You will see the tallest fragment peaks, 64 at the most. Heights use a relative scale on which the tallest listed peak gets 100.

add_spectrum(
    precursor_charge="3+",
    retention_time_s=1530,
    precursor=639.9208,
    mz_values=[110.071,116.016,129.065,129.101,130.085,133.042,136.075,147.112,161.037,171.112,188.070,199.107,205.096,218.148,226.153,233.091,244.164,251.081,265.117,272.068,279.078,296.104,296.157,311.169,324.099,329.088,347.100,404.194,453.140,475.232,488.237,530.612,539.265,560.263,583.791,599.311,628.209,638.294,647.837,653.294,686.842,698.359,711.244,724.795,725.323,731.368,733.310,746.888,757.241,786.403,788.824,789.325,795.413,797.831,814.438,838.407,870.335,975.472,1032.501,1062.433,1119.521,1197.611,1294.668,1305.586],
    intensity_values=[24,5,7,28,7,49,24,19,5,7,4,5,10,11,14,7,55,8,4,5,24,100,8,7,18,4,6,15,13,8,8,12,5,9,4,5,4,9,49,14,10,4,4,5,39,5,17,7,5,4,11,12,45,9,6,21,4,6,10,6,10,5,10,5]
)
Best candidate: C[Carbamidomethyl]YEC[Carbamidomethyl]GESGHLSYAC[Carbamidomethyl]PK (99%)
Mods: carbamidomethylation on C1, carbamidomethylation on C4 and carbamidomethylation on C14
Share of listed intensity explained: 63%
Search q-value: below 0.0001
From protein: Zinc finger CCHC-type and RNA-binding motif-containing protein 1 (ZCRB1, Q8TBF4)
Observed mass: 1916.741 Da
Order taken from the database: C1-Y2, G5-E6, S7-G8
Interpreted peaks:
296.104 → a2+
244.164 → y2+
133.042 → a1+
725.323 → y6+
129.101 → y1-H2O+
136.075 → imm Y
110.071 → imm H
838.407 → y7+
147.112 → y1+
324.099 → b2+
733.310 → y13++
404.194 → y3+
226.153 → y2-H2O+
653.294 → y12++
453.140 → b3+
789.325 → y14-NH3++
788.824 → y14-H2O++
1119.521 → y10+
560.263 → y10++
638.294 → y5+
797.831 → y14++
488.237 → y8++
475.232 → y4+
130.085 → y1-NH3+
975.472 → y8+
347.100 → EC[Carbamidomethyl]G internal
1305.586 → y12+
724.795 → y13-NH3++
329.088 → EC[Carbamidomethyl]G-H2O internal

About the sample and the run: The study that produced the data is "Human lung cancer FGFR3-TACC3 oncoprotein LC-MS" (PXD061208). Sample origin: Homo sapiens. Cleavage enzyme: trypsin. Setup: Orbitrap Exploris 480, HCD.